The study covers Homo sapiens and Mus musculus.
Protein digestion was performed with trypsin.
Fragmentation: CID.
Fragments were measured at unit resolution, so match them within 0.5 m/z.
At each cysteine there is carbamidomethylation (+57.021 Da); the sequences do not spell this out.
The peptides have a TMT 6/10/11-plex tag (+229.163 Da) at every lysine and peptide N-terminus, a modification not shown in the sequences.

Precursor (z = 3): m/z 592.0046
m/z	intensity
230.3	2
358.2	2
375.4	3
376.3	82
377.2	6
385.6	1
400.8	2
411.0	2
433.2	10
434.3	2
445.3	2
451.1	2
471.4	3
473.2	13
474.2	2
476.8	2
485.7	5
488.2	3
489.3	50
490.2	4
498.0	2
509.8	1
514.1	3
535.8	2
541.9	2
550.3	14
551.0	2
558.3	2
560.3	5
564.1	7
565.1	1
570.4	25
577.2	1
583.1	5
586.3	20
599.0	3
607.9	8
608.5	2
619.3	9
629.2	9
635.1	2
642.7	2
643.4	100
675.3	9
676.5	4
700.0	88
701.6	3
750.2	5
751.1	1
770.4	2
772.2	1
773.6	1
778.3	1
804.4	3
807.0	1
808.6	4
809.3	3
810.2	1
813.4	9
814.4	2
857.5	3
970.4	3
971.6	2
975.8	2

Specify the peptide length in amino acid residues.
Number of residues: 12.

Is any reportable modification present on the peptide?
No, none.

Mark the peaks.
y1 376.3; y2 489.3; y3 560.3; y4 675.3; y5 804.4; b2 473.2; b3 586.3; b6 857.5; b7 970.4; b7^2 485.7; b8^2 550.3; b9^2 607.9; b10^2 643.4; b11^2 700.0; y2-H2O 471.4; b7-H2O^2 476.8; a3 558.3; y1 13C 377.2; b2 13C 474.2; y2 13C 490.2

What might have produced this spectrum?
QDIPSSLEDALK
Estimated confidence: 0.99

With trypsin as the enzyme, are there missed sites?
None.